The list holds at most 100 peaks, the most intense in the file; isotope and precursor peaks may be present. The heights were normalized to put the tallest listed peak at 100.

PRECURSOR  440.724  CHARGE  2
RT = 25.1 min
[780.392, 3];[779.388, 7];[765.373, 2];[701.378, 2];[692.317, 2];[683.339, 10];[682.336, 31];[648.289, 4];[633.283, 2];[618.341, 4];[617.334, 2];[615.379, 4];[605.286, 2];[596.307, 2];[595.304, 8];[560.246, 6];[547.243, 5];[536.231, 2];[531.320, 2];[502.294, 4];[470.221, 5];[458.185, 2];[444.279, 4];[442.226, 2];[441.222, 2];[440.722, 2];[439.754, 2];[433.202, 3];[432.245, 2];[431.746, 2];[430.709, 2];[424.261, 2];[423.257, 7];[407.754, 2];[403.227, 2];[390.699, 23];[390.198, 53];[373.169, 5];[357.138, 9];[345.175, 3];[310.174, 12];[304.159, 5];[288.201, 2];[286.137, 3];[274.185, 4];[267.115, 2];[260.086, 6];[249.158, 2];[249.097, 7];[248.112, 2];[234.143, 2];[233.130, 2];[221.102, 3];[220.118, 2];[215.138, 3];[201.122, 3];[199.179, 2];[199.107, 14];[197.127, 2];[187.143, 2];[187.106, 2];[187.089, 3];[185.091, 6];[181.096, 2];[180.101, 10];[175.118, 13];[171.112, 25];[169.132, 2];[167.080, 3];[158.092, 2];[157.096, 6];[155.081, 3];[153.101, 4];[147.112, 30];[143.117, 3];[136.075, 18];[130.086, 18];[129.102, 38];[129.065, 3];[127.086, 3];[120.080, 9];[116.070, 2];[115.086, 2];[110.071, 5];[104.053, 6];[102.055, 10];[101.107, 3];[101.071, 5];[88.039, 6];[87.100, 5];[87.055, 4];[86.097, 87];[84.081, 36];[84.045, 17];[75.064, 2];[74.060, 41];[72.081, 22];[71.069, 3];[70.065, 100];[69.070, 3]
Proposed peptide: TPSGDLYK [confident, 98%]
Chemical formula: C39H61N9O14; Monoisotopic mass: 879.4338 Da; Explained intensity: 72%; Backbone bonds with an ion: 6 of 7; Protein match: Programmed cell death 6-interacting protein (pdcd6ip, A0A671U1Q6); Protein positions: 478-485; Taxon: Sparus aurata; Neutral mass: 879.433 Da; Order not shown by the fragments: G4-D5
Peak labels:
70.065 imm(P)
86.097 imm(L/I)
390.198 y7^2
74.060 a1
129.102 y1-18
84.081 imm(K-17)
682.336 y6
147.112 y1
171.112 a2
390.699 y7^2 13C
130.086 y1-17
136.075 imm(Y)
199.107 b2
310.174 y2
683.339 y6 13C
357.138 PSGD internal
595.304 y5
779.388 y7
423.257 y3
260.086 SGD internal
185.091 PS internal
157.096 PS-28 internal
88.039 imm(D)
373.169 SGDL internal
87.100 imm(L/I) 13C
470.221 PSGDL internal
780.392 y7 13C
71.069 imm(P) 13C
101.107 imm(K)
167.080 PS-18 internal
286.137 b3
596.307 y5 13C
440.722 parent^2
458.185 b5
441.222 parent^2 13C
181.096 b2-18
633.283 PSGDLY internal
424.261 y3 13C
75.064 a1 13C

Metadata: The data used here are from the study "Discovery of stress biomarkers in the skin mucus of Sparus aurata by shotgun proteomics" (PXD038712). This one is from Sparus aurata. Sample conditions: material: skin mucus; treatment: repeated net-handling. The sample was digested using trypsin. Run on Q Exactive.